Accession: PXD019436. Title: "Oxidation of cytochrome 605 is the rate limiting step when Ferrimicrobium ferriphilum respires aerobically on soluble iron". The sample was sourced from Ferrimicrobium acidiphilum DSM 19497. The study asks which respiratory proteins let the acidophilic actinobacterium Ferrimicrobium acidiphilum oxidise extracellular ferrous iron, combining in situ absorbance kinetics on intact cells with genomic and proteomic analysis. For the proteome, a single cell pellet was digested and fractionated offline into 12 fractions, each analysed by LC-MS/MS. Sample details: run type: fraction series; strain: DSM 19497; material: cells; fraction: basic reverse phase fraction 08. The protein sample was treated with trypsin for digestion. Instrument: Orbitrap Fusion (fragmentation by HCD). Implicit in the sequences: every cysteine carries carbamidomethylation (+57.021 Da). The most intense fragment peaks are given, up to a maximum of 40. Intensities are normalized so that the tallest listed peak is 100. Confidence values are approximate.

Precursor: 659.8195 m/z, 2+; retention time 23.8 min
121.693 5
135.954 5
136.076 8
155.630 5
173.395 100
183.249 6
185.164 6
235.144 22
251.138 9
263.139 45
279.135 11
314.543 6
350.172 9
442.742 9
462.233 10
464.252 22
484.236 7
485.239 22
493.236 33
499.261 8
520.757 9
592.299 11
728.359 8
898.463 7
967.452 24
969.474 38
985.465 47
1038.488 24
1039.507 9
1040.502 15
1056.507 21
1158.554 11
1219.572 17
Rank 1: VYAP(+15.99)GSTYPYGK
Probability: 0.35
Other contenders: nothing close
Fragment annotation: 136.08 = Y immonium, 235.14 = a2, 263.14 = b2, 350.17 = y3-NH3, 464.25 = y4, 484.24 = y9-H2O^2+, 493.24 = y9^2+, 728.36 = y6, 967.45 = y9-H2O, 985.47 = y9, 1038.49 = y10-H2O, 1056.51 = y10, 1219.57 = y11